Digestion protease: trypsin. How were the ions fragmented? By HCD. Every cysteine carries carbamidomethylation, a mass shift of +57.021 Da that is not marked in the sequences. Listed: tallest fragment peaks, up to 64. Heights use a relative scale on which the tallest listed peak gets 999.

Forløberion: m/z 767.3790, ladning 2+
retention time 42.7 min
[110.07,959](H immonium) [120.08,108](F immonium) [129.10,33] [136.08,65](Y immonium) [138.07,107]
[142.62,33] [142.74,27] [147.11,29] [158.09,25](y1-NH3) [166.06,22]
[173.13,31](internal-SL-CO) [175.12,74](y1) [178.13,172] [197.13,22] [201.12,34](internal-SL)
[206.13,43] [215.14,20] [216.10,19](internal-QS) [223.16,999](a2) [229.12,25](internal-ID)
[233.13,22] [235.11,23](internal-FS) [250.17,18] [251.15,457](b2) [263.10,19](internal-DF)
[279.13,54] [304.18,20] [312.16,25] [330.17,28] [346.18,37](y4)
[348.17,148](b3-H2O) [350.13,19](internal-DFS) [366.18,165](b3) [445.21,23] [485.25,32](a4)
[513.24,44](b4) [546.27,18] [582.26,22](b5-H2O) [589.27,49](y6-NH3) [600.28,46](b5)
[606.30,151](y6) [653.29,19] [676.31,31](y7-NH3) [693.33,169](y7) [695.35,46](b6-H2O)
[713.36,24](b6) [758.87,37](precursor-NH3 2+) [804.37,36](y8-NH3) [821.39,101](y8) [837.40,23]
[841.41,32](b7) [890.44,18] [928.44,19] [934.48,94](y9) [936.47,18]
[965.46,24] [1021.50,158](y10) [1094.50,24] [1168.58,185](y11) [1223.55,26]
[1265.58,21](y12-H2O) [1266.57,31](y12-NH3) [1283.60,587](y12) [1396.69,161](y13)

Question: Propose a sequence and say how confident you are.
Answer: HIDFSLQSPYGGGR
How sure: very strong

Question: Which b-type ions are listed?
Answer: b2, b3, b4, b5, b6 and b7.